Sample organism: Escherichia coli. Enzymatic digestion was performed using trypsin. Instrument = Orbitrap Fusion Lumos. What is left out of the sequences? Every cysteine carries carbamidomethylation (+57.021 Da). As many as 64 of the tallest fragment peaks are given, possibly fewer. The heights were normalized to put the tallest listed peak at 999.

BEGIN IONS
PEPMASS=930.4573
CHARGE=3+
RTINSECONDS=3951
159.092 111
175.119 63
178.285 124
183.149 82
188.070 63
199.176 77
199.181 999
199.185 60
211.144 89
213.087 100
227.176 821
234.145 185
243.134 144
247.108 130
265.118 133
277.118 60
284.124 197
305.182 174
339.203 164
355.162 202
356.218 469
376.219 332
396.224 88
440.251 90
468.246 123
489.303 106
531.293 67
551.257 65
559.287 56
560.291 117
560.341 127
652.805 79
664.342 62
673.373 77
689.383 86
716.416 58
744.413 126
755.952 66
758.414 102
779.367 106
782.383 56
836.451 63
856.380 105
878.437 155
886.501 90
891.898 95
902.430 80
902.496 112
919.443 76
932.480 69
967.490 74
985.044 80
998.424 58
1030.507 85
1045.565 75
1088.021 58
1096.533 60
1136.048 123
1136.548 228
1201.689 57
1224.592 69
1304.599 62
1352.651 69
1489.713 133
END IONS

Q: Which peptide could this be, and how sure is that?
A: LLEYPDAALWQHQQEMFEAIAASK [99%]

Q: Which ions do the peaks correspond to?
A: 159.092 W immonium, 199.181 a(2), 213.087 internal PD, 227.176 b(2), 234.145 y(2), 243.134 internal LE, 277.118 internal FE, 284.124 internal PDA, 305.182 y(3), 355.162 internal PDAA, 356.218 b(3), 376.219 y(4), 468.246 internal PDAAL, 489.303 y(5), 560.341 y(6), 689.383 y(7), 836.451 y(8), 902.430 y(15)^2, 967.490 y(9), 1096.533 y(10), 1136.048 y(20)^2, 1136.548 y(20)^2 isotope, 1224.592 y(11), 1352.651 y(12), 1489.713 y(13)

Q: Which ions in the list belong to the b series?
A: b2 and b3.

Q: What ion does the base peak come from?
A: The peak at m/z 199.181 is assigned to a(2), which represents the first 2 residues (LL), charge 1+, minus CO.